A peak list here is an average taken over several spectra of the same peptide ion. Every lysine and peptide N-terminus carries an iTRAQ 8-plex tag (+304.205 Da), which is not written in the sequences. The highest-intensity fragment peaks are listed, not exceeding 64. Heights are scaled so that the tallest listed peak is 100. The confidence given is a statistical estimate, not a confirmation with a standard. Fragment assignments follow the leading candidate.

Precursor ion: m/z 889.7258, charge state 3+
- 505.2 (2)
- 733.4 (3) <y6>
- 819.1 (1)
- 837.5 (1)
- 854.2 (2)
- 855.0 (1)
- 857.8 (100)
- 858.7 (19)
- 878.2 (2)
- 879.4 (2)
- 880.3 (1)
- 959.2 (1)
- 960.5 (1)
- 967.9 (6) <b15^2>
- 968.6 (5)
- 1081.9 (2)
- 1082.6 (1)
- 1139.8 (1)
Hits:
1. EMNPEDDAEEDGANIDLDSQR (possible, 60%)

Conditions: The sample was taken from Arabidopsis thaliana. MS2 fragmentation method: CID. Fragments were measured at unit resolution, so match them within 0.5 m/z.